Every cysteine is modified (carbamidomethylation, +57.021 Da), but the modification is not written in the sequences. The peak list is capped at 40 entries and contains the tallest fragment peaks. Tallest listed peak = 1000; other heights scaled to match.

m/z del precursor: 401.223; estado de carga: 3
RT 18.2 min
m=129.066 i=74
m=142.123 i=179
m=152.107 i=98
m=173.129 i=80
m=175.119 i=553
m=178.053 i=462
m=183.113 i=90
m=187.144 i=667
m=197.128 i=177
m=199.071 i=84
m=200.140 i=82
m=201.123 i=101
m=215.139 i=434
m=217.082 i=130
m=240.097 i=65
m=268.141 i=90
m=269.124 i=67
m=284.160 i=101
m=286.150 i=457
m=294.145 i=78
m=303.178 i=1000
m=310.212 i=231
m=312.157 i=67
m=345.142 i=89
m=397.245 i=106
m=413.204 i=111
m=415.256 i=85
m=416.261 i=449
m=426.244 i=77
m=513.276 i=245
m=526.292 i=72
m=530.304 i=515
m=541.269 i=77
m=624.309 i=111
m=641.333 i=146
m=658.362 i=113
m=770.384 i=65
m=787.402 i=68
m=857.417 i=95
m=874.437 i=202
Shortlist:
* LTISEQNIQR | almost certain
Formula: C50H88N16O18
Theoretical neutral mass: 1200.6463 Da
Intensity explained: 78%
Protein's organism: Homo sapiens
Precursor neutral mass: 1200.647 Da
Explained peaks:
173.129,IS-CO internal
175.119,y1+
183.113,IS-H2O internal
187.144,a2+
197.128,b2-H2O+
199.071,SE-H2O internal
201.123,IS internal
215.139,b2+
217.082,SE internal
286.150,y2-NH3+
303.178,y2+
310.212,b3-H2O+
345.142,SEQ internal
397.245,b4-H2O+
415.256,b4+
416.261,y3+
513.276,y4-NH3+
526.292,b5-H2O+
530.304,y4+
641.333,y5-NH3+
658.362,y5+
770.384,y6-NH3+
787.402,y6+
857.417,y7-NH3+
874.437,y7+

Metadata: Species sampled: Homo sapiens. Sample details: material: serum; clinical group: HLA-conferred type 1 diabetes risk; time: time of delivery. enzyme=trypsin. Instrument: Q Exactive HF, HCD.